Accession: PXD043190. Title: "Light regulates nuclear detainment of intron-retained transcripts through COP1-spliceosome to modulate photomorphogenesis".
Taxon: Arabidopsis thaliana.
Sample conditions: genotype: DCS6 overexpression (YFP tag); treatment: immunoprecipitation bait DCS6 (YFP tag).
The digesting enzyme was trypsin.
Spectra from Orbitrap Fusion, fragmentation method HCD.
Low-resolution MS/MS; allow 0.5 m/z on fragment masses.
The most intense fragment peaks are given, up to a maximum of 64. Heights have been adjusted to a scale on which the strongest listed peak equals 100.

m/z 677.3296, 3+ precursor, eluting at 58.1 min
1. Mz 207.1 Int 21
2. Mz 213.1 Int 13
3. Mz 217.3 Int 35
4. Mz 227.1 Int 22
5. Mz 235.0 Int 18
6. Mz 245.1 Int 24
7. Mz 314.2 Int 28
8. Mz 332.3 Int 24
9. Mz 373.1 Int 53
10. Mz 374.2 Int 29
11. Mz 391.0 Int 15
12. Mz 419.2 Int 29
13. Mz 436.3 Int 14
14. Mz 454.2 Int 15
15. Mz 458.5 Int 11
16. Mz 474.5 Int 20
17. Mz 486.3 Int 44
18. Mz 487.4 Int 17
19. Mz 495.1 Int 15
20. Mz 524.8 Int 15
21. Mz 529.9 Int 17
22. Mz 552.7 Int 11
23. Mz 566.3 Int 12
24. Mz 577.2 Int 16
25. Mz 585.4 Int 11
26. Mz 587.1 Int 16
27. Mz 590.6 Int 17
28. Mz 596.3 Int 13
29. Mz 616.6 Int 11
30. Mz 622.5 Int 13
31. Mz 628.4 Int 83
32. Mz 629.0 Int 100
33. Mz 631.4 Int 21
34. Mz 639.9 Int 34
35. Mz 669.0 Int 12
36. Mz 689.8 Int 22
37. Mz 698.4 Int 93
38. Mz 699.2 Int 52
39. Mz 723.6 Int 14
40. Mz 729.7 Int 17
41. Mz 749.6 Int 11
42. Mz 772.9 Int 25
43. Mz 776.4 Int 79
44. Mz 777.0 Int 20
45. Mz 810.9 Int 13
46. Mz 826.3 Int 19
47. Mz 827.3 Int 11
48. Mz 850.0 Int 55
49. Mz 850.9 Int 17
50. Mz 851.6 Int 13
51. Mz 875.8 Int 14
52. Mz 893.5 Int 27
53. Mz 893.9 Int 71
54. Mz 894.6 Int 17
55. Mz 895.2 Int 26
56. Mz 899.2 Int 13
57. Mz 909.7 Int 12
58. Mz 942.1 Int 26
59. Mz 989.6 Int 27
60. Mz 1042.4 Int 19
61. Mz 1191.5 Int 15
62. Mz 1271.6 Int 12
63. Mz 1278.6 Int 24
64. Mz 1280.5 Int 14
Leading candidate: FPSFSSVSSDYKPDLPEK
Reliability: confident, 99%
Mods: none | Molecular formula: C93H136N20O31 | Precursor mass error: -0.5 ppm | Share of listed intensity explained: 54% | Bonds covered: 14 of 17
Fragment annotation:
ion	m/z
y6	698.4
y17 3+	628.4
y14 2+	776.4
y15 2+	850.0
y3	373.1
y6 iso1	699.2
y4	486.3
a2	217.3
y11 2+	639.9
b3-H2O	314.2
y8	989.6
y16 2+	893.5
y17 2+	942.1
b14 2+	772.9
b3	332.3
b2	245.1
y11	1278.6
y12 2+	689.8
b2-H2O	227.1
y7	826.3
y4 iso1	487.4
y10	1191.5
y10 2+ or y16 3+	596.3
b5	566.3
y7 iso1	827.3
y9 2+	552.7